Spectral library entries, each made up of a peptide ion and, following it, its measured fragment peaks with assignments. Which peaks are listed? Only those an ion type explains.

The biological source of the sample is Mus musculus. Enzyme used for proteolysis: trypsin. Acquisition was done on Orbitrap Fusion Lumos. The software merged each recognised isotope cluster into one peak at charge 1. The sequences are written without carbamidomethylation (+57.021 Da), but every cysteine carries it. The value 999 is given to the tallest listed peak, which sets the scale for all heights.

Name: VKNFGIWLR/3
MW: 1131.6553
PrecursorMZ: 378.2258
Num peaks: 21
120.081 215 immonium F
159.091 420 immonium W
175.119 195 y1
229.131 177 y3-17^2+
234.125 62 int. NF-28
237.644 17 y3^2+
262.118 53 int. NF
288.202 218 y2
319.138 62 int. NFG
447.234 45 int. KNFG
457.255 19 y3-17
474.281 999 y3
518.307 104 a5
529.280 12 b5-17
546.303 140 b5
587.366 78 y4
644.386 44 y5
659.387 58 b6
791.453 22 y6
905.495 45 y7
1033.592 39 y8
How sure: confident, 99%

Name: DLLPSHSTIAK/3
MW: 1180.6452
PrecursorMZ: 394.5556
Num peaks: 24
110.071 75 immonium H
129.102 108 y1-18
130.086 61 y1-17
147.113 107 y1
157.097 22 int. PS-28
183.149 42 int. LP-28
185.092 38 int. PS
200.139 16 y2-18
201.123 907 a2
211.143 21 int. LP
218.150 78 y2
225.097 16 int. SH
229.118 233 b2
363.199 15 y7-18^2+
432.281 11 y4
468.270 17 y9-18^2+
519.313 95 y5
623.313 19 int. PSHSTI
656.371 345 y6
725.394 12 y7-18
743.403 376 y7
822.447 80 y8-18
840.455 999 y8
953.541 234 y9
How sure: confident, 99%

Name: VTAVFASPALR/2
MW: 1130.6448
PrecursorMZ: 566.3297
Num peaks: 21
120.081 107 immonium F
173.092 22 int. TA
173.128 79 a2
175.119 33 y1
183.113 88 b2-18
201.124 99 b2
244.165 27 a3
254.150 297 b3-18
272.160 124 b3
288.203 307 y2
318.179 17 int. AVF
343.234 97 a4
371.229 59 b4
419.230 46 int. TAVF
456.293 89 y4
543.326 185 y5
614.362 362 y6
761.430 999 y7
860.498 255 y8
931.536 361 y9
1032.586 35 y10
How sure: confident, 99%

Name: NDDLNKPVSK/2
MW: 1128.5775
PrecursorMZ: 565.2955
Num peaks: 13
129.102 38 y1-18
147.113 32 y1
202.082 20 a2
230.077 30 b2
234.144 50 y2
345.103 42 b3
430.266 69 y4
558.362 23 y5
672.402 42 y6
785.491 36 y7
900.512 100 y8
1015.542 44 y9
1129.584 999 prec
How sure: confident, 99%

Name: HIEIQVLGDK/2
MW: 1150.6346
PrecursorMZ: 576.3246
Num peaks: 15
110.071 48 immonium H
129.102 19 y1-18
147.112 19 y1
223.155 91 a2
251.150 103 b2
319.160 25 y3
432.244 13 y4
621.337 18 b5
720.405 25 b6
772.456 21 y7
833.489 14 b7
901.500 214 y8
1005.539 18 b9
1014.582 90 y9
1151.643 999 prec
How sure: confident, 99%